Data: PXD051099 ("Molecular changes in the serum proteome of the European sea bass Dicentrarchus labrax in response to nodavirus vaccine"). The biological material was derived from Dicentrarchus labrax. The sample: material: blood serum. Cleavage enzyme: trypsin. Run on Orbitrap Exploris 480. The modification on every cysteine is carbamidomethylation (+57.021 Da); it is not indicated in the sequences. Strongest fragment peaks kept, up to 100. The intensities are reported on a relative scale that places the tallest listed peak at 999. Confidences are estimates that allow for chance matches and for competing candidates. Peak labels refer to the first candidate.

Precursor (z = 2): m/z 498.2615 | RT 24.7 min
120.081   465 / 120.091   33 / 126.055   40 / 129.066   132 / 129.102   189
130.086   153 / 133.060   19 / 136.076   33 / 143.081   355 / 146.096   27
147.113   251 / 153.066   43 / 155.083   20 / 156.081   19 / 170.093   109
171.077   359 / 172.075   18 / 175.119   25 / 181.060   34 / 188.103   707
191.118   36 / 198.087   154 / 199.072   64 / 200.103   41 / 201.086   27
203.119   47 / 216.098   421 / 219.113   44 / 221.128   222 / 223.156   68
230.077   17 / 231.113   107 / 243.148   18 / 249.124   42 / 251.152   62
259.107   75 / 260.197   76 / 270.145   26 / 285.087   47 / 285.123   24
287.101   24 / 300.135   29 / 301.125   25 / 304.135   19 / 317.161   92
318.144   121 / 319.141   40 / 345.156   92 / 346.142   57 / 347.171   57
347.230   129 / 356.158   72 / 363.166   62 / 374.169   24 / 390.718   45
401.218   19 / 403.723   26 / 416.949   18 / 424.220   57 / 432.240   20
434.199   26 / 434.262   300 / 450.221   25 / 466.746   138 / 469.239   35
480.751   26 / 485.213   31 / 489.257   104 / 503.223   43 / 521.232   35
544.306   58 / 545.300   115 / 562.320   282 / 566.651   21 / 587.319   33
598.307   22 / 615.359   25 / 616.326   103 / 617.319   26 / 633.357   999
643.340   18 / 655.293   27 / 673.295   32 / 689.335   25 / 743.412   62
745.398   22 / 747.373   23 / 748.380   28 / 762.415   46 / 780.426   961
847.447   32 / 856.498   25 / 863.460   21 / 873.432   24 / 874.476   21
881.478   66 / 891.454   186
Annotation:
147.113	y1
260.197	y2
347.230	y3
434.262	y4
562.320	y5
633.357	y6
780.426	y7
390.718	y7²⁺
881.478	y8
216.098	b2
363.166	b3
434.199	b4
129.102	y1-H2O
130.086	y1-NH3
544.306	y5-H2O
545.300	y5-NH3
616.326	y6-NH3
762.415	y7-H2O
863.460	y8-H2O
432.240	y8-H2O²⁺
198.087	b2-H2O
199.072	b2-NH3
345.156	b3-H2O
346.142	b3-NH3
188.103	a2
489.257	p-H2O²⁺
191.118	int(FA-CO)
200.103	int(AQ)
219.113	int(FA)
221.128	int(TF-CO)
231.113	int(TF-H2O)
249.124	int(TF)
347.171	int(FAQ)
374.169	int(AQSS)
120.081	imm F
Sequences that fit:
1. NTFAQSSIK [secure, 99%]
PTMs: none | Molecular formula: C43H70N12O15 | Monoisotopic mass: 994.5084 Da | Share of listed intensity explained: 67% | Cleavages seen: 8 of 8 | Observed mass: 994.508 Da | Order taken from the database: none